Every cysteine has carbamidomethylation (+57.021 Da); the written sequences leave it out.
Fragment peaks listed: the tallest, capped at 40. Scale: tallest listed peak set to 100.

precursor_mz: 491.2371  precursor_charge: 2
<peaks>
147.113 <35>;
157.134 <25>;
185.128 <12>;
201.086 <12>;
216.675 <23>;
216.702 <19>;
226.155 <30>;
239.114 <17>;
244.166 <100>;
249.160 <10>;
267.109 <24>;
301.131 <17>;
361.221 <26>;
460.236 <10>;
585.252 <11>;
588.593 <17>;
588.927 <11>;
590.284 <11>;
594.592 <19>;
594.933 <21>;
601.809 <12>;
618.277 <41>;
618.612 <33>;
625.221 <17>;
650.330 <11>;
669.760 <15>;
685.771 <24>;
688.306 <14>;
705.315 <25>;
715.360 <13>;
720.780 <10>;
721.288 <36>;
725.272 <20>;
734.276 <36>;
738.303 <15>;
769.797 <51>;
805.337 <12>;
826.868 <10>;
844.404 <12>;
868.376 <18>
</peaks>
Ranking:
#1 HEGEGDLPK: 99%
Molecular formula: C41H64N12O16; Intensity explained: 30%; Cleavages seen: 5 of 8; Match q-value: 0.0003; Protein match: PWWP domain containing 3B (PWWP3B, E1BJ16); Residues: 137-145; Measured neutral mass: 980.460 Da
Peak annotations: y1 147.11 | y2-H2O 226.16 | a2 239.11 | y2 244.17 | b2 267.11 | b6 625.22 | y7 715.36 | b7 738.30 | y8 844.40

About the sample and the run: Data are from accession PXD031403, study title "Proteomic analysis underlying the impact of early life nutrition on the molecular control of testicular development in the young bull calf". The origin of the sample is Bos taurus. The sample: material: testes parenchyma. The peptides come from proteins digested with trypsin. Run on Q Exactive, fragmented with HCD.